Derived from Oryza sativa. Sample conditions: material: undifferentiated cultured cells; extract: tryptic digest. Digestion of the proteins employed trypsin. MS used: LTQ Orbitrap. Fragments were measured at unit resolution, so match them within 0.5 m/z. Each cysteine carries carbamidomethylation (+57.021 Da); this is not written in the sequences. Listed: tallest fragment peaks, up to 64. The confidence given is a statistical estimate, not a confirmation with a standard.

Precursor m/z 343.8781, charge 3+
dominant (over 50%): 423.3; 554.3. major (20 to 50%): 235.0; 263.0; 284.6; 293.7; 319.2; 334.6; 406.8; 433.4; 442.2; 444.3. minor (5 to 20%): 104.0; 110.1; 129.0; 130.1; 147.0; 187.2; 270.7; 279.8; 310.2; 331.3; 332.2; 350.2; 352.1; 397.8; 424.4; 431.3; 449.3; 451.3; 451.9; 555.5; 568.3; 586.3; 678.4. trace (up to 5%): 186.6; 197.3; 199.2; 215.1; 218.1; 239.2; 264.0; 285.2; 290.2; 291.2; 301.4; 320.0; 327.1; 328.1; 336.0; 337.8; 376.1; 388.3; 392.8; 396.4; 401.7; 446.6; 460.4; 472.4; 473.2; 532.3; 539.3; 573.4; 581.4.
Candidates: {"HTLPHLLAK": "99%"}
Calculated mass: 1028.6131 Da | Precursor error: -0.6 ppm | Order not fixed by the main ion series: H1-T2
Labelled peaks: [(110.1, "imm(H)"), (129.0, "y1-H2O"), (147.0, "y1"), (218.1, "y2"), (239.2, "b2"), (284.6, "b5-H2O 2+"), (293.7, "b5 2+"), (331.3, "y3"), (350.2, "b6 2+"), (352.1, "b3"), (396.4, "y7 2+"), (397.8, "b7-H2O 2+"), (406.8, "b7 2+"), (433.4, "b8-H2O 2+"), (442.2, "b8 2+"), (444.3, "y4"), (449.3, "b4"), (568.3, "b5-H2O"), (581.4, "y5"), (586.3, "b5"), (678.4, "y6")]